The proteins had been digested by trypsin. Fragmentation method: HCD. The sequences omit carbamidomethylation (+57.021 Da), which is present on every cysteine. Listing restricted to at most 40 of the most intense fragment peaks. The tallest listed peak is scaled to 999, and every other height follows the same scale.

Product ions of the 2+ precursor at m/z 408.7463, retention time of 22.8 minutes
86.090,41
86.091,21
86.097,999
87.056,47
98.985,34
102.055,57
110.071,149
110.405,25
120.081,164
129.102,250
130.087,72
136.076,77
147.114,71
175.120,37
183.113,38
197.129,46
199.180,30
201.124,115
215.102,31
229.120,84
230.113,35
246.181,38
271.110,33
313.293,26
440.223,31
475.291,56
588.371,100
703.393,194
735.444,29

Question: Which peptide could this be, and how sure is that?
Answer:
1. IDLTQVK - confident

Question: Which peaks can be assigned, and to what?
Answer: immonium L/I 86.097 | y1-H2O+ 129.102 | y1-NH3+ 130.087 | y1+ 147.114 | a2+ 201.124 | b2+ 229.120 | TQ internal 230.113 | y2+ 246.181 | y4+ 475.291 | y5+ 588.371 | y6+ 703.393

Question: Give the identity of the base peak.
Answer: The signal at m/z 86.097 corresponds to immonium L/I, namely the immonium ion of leucine or isoleucine.

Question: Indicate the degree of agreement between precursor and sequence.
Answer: The error is +3.4 ppm, given a calculated m/z of 408.7449.